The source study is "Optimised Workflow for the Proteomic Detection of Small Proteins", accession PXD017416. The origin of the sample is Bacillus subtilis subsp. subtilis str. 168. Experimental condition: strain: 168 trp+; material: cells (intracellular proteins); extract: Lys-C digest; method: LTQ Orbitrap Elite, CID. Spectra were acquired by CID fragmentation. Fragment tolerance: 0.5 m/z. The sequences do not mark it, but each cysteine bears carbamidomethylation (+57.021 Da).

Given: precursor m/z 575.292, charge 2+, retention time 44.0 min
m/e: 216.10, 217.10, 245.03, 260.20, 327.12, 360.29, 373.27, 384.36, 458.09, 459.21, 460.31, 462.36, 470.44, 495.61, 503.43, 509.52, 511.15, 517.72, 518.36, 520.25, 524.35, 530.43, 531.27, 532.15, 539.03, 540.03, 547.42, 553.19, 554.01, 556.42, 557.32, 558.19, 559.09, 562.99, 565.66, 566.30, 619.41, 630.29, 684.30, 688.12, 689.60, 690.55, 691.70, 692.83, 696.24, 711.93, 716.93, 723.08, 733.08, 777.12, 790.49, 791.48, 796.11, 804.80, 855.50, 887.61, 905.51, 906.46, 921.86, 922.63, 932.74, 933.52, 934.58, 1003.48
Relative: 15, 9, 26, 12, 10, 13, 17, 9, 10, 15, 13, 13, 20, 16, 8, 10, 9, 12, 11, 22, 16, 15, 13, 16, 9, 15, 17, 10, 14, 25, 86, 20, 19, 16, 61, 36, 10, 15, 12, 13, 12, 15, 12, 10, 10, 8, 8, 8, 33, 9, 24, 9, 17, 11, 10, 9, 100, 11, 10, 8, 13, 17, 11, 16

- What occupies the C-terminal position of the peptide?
  It is lysine (K).

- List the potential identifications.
  DEDGNVFLLK
Probability correct: 99%

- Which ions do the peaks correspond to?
  260.20,y2
373.27,y3
520.25,y4
619.41,y5
790.49,y7
905.51,y8
245.03,b2
630.29,b6
1003.48,b9
566.30,parent-H2O++
791.48,y7 iso1
906.46,y8 iso1